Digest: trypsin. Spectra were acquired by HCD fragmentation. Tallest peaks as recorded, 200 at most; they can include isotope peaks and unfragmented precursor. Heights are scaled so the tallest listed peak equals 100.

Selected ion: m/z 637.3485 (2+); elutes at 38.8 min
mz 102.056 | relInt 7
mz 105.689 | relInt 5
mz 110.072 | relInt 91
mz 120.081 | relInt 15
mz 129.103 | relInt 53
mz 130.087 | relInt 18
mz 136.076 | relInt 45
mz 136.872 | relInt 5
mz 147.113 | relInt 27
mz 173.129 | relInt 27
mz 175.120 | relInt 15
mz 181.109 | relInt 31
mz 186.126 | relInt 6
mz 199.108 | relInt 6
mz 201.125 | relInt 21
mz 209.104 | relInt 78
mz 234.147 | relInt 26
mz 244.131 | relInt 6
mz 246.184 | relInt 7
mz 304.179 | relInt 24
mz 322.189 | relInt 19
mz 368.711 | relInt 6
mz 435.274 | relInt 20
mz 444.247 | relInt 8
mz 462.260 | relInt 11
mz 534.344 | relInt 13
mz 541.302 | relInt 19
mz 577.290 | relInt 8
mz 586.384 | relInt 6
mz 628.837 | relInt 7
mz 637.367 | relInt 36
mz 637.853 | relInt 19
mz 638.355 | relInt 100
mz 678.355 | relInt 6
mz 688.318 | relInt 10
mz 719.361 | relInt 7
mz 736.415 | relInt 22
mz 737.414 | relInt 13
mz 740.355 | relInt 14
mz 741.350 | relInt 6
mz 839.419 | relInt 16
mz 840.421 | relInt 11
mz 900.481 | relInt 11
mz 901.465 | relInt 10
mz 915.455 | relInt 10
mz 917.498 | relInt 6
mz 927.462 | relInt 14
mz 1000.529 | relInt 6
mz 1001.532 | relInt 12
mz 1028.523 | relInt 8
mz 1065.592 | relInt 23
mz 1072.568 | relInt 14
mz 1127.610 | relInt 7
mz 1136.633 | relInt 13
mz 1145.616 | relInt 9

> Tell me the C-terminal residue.
K = lysine.

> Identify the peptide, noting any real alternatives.
HALIVYDDLSK - very strong

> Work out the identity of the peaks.
110.072: H immonium | 209.104: b2 | 129.103: y1-18 | 136.076: Y immonium | 181.109: a2 | 173.129: int. LS-28 | 147.113: y1 | 234.147: y2 | 304.179: b3-18 | 1065.592: y9 | 201.125: int. LS | 435.274: b4 | 322.189: b3 | 130.087: y1-17 | 839.419: y7 | 740.355: y6 | 927.462: b8 | 534.344: b5 | 1136.633: y10 | 462.260: y4 | 840.421: y7+i | 444.247: y4-18 | 577.290: y5 | 628.837: precursor-17(2+)
Probable co-eluting peptide: KDLTDDINLVK [z=2] - 244.131: b2 | 246.184: y2 | 688.318: b6 | 915.455: b8 | 917.498: y8 | 1127.610: b10 | 1145.616: y10